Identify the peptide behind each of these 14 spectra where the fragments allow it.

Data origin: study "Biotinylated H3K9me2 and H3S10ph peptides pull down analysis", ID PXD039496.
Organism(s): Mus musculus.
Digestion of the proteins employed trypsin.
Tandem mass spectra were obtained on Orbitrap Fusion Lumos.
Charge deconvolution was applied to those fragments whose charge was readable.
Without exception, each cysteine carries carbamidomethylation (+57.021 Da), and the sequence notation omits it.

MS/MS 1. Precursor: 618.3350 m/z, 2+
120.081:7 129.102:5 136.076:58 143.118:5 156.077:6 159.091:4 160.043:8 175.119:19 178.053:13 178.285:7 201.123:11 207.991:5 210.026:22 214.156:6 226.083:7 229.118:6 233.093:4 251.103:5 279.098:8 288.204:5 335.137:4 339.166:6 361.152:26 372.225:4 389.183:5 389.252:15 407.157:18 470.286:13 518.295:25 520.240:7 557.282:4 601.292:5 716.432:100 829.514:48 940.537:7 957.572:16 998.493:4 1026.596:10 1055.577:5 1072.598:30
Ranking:
1) YS[Formyl]QLVVETIR - 90%
Backbone bonds with an ion: 8 of 9
Ions assigned:
immonium Y	136.08
y1	175.12
int VE-CO	201.12
int VE	229.12
a2	251.10
b2	279.10
y2	288.20
y3-NH3	372.23
y3	389.25
b3	407.16
y8-H2O^2	470.29
y4	518.30
b4	520.24
y6	716.43
y7	829.51
y8	957.57
y9-NH3	1055.58
y9	1072.60

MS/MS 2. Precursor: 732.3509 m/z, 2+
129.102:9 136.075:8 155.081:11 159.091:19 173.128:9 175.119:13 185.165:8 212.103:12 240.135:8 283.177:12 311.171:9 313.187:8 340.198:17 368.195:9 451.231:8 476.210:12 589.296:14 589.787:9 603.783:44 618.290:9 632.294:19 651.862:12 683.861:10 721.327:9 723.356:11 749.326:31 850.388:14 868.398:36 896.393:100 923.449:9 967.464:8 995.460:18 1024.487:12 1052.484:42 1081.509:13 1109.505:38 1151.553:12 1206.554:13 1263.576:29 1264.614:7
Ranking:
1) VTGPGGVFCIGS[Formyl]ER - 85%
2) none of these - 15%
Backbone bonds with an ion: 10 of 13
Ions assigned:
int GP	155.08
a2	173.13
y1	175.12
int GPG	212.10
b3-H2O	240.14
int PGGV	311.17
b6-H2O	451.23
y4	476.21
y5	589.30
y11^2	603.78
y12^2	632.29
y6	749.33
y7	896.39
y8	995.46
y9	1052.48
y10	1109.51
y11	1206.55
y12	1263.58

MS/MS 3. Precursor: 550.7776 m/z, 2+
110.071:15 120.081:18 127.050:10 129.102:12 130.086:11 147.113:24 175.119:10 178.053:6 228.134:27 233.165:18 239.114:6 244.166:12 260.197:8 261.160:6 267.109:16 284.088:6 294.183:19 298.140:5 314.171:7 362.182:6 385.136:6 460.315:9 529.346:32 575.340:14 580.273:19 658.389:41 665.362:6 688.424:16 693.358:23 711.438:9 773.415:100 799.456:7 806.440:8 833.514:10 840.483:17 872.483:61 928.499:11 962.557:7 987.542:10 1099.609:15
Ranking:
1) GD[Dehydrated]EELDSLIK - 35%
2) GDE[Dehydrated]ELDSLIK - 30%
3) GDEE[Dehydrated]LDSLIK - 25%
Same sequence; the site is what is uncertain.
Ions assigned, taking the likeliest candidate:
a2	127.05
y1-H2O	129.10
y1-NH3	130.09
y1	147.11
y2	260.20
b3	284.09
y4	460.32
y5	575.34
y6	688.42
y7-H2O	799.46
y8-H2O	928.50

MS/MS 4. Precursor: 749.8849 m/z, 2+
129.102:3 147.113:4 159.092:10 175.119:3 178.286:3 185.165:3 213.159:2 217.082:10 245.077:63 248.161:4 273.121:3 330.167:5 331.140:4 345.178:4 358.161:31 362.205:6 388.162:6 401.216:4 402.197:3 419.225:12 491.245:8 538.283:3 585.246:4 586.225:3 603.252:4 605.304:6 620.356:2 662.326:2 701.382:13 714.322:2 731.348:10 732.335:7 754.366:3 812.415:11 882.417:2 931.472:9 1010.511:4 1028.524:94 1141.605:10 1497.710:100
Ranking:
1) DEILPTT[Formyl]PISEQK - 75%
2) DEILPT[Formyl]TPISEQK - 15%
Same sequence; the site is what is uncertain.
Ions assigned, taking the likeliest candidate:
y1-H2O	129.10
y1	147.11
a2	217.08
b2	245.08
a3	330.17
b3	358.16
y4	491.25
int PTT[Formyl]PI	538.28
y6	701.38
y7-H2O	812.42
y8	931.47
y9-H2O	1010.51
y9	1028.52
y10	1141.61

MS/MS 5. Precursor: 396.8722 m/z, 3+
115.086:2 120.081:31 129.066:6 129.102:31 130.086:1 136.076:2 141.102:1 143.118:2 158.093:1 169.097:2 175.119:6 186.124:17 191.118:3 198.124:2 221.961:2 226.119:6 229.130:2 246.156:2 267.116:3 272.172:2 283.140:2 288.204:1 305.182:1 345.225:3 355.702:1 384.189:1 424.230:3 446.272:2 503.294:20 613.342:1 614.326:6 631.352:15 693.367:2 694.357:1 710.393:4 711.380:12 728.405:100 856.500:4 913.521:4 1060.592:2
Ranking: no confident match

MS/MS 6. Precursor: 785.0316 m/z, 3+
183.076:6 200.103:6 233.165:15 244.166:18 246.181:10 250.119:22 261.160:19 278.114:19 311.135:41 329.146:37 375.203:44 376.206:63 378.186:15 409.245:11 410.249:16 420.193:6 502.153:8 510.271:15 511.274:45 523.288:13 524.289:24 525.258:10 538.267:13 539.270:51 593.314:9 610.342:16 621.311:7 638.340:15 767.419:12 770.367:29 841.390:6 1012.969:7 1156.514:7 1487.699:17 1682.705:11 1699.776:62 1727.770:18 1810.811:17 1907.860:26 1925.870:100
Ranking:
1) EAQVPT[Formyl]PDTGTDQSKPENGEPK - 25%
2) EAQVPTPDTGTDQS[Formyl]KPENGEPK - 5%
3) none of these - 70%
Same sequence; the site is what is uncertain.
Ions assigned, taking the likeliest candidate:
b2-H2O	183.08
int AQ	200.10
y2	244.17
b3-H2O	311.14
b3	329.15
y7	770.37
y16-H2O^2	841.39
y19^2	1012.97
y14	1487.70
y16	1699.78
y17-H2O	1810.81
y18-H2O	1907.86
y18	1925.87

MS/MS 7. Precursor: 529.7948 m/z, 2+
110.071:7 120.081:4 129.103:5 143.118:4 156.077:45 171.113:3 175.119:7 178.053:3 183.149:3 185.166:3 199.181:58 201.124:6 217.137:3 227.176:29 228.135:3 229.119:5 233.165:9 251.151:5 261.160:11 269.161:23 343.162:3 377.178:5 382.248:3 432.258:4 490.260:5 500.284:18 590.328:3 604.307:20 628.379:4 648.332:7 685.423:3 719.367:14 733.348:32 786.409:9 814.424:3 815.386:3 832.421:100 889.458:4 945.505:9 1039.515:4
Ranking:
1) LIVENLSS[Formyl]R - 45%
2) LIVENLS[Formyl]SR - 45%
Same sequence; the site is what is uncertain.
Ions assigned, taking the likeliest candidate:
y1	175.12
a2	199.18
int LS	201.12
b2	227.18
int NL	228.14
int VE	229.12
int VEN	343.16
y3	377.18
y4	490.26
y5	604.31
y6	733.35
y7-NH3	815.39
y7	832.42
y8	945.51

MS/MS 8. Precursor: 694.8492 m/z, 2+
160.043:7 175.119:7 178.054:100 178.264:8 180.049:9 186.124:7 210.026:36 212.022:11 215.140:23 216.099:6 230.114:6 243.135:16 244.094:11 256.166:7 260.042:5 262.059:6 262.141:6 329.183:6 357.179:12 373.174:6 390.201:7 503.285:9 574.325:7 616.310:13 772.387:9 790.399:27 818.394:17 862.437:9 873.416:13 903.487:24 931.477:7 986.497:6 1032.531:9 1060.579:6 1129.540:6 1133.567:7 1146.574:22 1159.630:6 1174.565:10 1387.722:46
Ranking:
1) LENELS[Formyl]TALQDK - 50%
2) LENELST[Formyl]ALQDK - 40%
Same sequence; the site is what is uncertain.
Ions assigned, taking the likeliest candidate:
a2	215.14
b2	243.14
y2	262.14
a3	329.18
b3	357.18
y3-NH3	373.17
y3	390.20
y4	503.29
y5	574.33
y7-H2O	772.39
y7	790.40
y8	903.49
y9	1032.53
y10-NH3	1129.54
y10	1146.57

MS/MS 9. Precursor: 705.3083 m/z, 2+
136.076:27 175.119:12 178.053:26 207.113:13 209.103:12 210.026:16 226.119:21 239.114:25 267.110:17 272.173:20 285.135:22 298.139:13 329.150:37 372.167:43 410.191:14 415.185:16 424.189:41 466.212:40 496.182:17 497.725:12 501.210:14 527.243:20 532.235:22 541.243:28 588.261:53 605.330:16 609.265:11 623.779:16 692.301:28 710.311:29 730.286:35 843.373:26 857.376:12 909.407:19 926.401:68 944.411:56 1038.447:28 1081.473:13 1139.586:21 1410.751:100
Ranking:
1) YAHENDITHFY - 99%
Backbone bonds with an ion: 8 of 10
Ions assigned:
immonium Y	136.08
a2	207.11
int AH	209.10
int TH	239.11
int HE	267.11
int HF	285.14
y2	329.15
b3	372.17
y3	466.21
int HEND	496.18
b4	501.21
b9-H2O^2	532.24
b9^2	541.24
y9^2	588.26
y10^2	623.78
b6	730.29
b7	843.37
y7	909.41
b8-H2O	926.40
b8	944.41
y8	1038.45
b9	1081.47

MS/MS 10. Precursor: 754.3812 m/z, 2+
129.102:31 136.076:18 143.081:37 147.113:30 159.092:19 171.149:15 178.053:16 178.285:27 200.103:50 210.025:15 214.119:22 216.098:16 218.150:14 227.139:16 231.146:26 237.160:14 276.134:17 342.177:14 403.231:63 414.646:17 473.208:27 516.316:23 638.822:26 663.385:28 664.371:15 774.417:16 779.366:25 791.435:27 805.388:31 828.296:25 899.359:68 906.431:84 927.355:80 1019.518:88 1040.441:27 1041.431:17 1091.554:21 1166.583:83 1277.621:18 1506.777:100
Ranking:
1) AAAQFLTS[Formyl]TWGAQK - 50%
2) AAAQFLTST[Formyl]WGAQK - 40%
3) none of these - 10%
Same sequence; the site is what is uncertain.
Ions assigned, taking the likeliest candidate:
y1-H2O	129.10
b2	143.08
y1	147.11
immonium W	159.09
b3	214.12
b4	342.18
y4	403.23
y11-H2O^2	638.82
y7	805.39
y8	906.43
y9	1019.52
y10	1166.58
y11-NH3	1277.62

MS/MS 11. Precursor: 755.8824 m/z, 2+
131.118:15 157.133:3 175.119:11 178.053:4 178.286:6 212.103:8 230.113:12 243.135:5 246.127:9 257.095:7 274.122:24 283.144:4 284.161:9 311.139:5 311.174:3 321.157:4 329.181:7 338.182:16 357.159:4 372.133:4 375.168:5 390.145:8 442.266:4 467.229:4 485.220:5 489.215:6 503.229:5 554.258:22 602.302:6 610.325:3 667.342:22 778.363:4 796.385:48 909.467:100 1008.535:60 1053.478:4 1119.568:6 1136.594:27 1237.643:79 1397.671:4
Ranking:
1) LCTQVIEISEYR - 99%
Backbone bonds with an ion: 11 of 11
Ions assigned:
y1	175.12
int TQ-H2O	212.10
int TQ	230.11
int IE	243.14
a2	246.13
b2	274.12
int TQV-H2O	311.17
y2-NH3	321.16
int TQV	329.18
y2	338.18
b3-H2O	357.16
int CTQ-H2O	372.13
b3	375.17
int CTQ	390.15
int TQVI	442.27
y3	467.23
b4-H2O	485.22
int CTQV	489.22
b4	503.23
y4	554.26
b5	602.30
y10-H2O^2	610.33
y5	667.34
y6	796.39
y7	909.47
y8	1008.54
y9-NH3	1119.57
y9	1136.59
y10	1237.64
y11	1397.67

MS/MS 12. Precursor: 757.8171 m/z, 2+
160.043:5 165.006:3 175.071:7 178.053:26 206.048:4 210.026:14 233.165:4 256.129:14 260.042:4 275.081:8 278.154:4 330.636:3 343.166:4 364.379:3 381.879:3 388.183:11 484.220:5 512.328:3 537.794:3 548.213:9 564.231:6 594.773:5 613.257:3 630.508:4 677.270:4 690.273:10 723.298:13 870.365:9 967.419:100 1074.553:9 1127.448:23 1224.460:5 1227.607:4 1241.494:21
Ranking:
1) SSVNCPFSS[Formyl]QDMK - 45%
2) SSVNCPFS[Formyl]SQDMK - 45%
Same sequence; the site is what is uncertain.
Ions assigned, taking the likeliest candidate:
b2	175.07
b3-H2O	256.13
int NC	275.08
y2	278.15
b4	388.18
b5	548.21
y9^2	564.23
int PFSS[Formyl]QD	690.27
y6	723.30
y7	870.37
y8	967.42
y9	1127.45
y10-NH3	1224.46
y10	1241.49

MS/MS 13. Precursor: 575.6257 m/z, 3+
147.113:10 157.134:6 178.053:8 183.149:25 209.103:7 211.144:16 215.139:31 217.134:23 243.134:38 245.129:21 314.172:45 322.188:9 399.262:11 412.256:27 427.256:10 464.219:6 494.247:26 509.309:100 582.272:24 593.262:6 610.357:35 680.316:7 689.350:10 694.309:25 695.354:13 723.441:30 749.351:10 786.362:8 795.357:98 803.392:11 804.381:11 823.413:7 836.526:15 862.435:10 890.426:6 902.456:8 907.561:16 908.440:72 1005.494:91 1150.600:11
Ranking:
1) AHLMEIQVNGGT[Formyl]VAEK - 35%
2) none of these - 65%
Ions assigned:
y1	147.11
b2	209.10
b3	322.19
b5	582.27
y7	689.35
b6	695.35
y8-NH3	786.36
y8	803.39
b7	823.41
y9	902.46

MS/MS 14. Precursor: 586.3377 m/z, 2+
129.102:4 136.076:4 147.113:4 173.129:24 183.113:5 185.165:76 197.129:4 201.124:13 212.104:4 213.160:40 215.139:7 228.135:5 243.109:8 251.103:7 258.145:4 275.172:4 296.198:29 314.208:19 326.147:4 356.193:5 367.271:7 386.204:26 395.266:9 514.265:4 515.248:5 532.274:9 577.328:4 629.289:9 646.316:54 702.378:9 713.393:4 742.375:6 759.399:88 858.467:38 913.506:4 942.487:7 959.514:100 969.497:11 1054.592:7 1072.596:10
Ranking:
1) VLTVINQT[Formyl]QK - 90%
Backbone bonds with an ion: 8 of 9
Ions assigned:
y1-H2O	129.10
y1	147.11
int TV-CO	173.13
int TV-H2O	183.11
a2	185.17
int LT-H2O	197.13
int TV	201.12
b2	213.16
int LT	215.14
int IN	228.14
int NQ	243.11
y2-NH3	258.15
y2	275.17
b3-H2O	296.20
b3	314.21
int INQ	356.19
y3-H2O	386.20
b4-H2O	395.27
y4-H2O	514.27
y4-NH3	515.25
y4	532.27
precursor-H2O^2	577.33
y5-NH3	629.29
y5	646.32
y6-NH3	742.38
y6	759.40
y7	858.47
y8-NH3	942.49
y8	959.51
y9-H2O	1054.59
y9	1072.60